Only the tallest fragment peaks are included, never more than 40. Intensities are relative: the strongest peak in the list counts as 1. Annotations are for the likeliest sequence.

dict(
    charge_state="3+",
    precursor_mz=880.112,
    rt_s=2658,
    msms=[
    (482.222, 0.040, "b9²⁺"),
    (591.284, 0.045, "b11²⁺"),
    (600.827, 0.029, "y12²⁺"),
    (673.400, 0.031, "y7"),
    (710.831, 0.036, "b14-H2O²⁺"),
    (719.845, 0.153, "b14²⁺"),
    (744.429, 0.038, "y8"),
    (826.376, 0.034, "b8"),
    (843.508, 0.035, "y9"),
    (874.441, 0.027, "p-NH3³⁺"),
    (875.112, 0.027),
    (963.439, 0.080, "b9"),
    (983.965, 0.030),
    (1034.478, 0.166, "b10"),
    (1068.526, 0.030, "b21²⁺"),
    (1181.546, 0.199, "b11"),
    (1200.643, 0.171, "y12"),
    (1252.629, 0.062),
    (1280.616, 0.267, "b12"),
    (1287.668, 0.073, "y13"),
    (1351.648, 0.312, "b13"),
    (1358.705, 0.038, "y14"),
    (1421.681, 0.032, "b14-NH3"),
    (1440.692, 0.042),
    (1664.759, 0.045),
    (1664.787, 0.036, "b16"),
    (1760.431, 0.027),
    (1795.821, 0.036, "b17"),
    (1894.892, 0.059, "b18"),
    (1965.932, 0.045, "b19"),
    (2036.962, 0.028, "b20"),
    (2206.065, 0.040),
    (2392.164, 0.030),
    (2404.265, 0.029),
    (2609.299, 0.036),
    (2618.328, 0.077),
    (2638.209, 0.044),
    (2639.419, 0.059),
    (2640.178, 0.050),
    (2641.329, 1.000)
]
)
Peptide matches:
1) RADGNPNTHAFVASPEMVAAVAISGR (very strong)
Monoisotopic mass: 2637.3082 Da
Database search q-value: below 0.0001

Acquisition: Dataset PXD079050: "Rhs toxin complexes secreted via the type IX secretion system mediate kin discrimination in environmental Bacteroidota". Organism of origin: Chryseobacterium nematophagum. Overnight culture supernatants were filtered and proteins precipitated with TCA, then digested with trypsin by FASP. Peptides were run by nanoLC on a C18 Aurora column coupled to a timsTOF HT in DDA-PASEF mode. Conditions of this sample: material: culture supernatant (secreted proteins); genotype: wild type; time: overnight culture; extract: TCA precipitation. Digestion was done with trypsin. These spectra were measured on timsTOF HT.